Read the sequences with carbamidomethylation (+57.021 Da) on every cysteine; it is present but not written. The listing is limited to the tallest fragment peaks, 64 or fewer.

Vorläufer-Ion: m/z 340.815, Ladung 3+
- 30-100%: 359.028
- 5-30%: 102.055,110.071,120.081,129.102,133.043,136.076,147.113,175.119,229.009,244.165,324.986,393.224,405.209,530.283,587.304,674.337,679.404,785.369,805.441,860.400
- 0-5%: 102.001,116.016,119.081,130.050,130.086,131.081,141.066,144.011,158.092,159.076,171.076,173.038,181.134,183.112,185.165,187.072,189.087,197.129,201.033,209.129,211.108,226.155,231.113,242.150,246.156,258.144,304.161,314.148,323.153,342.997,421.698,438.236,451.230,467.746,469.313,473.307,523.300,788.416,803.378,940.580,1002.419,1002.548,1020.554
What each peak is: immonium E (102.06), immonium H (110.07), immonium F (120.08), a1 (133.04), y1-NH3 (158.09), y1 (175.12), y2 (246.16), y3 (393.22), y8-H2O²⁺ (421.70), y4 (530.28), y5 (587.30), y6 (674.34), y7-H2O (785.37), y7 (803.38), y8 (860.40)
Sequences that fit: {"CGESGHFAR": "confident, 99%"}
Formula: C41H61N15O14S
Calculated mass: 1019.4243 Da
Explained intensity: 32%
Observed mass: 1019.423 Da
Residues the ladder does not order: none

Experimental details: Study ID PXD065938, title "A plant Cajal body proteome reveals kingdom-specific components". The sample comes from Nicotiana benthamiana. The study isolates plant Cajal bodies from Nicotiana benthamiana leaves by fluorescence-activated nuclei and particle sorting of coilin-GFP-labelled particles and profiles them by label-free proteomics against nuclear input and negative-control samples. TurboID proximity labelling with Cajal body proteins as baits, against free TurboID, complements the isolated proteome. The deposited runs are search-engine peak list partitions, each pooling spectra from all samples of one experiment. Recorded for this sample: material: leaf nuclear fractions and isolated Cajal bodies; extract: fluorescence-activated sorted nuclei and particles, crosslink reversed; method: label-free, Orbitrap Exploris 480, top20 HCD; pooled peak list. Proteins were cut into peptides with trypsin. Fragment peaks have been charge-reduced to 1+ wherever their charge could be determined.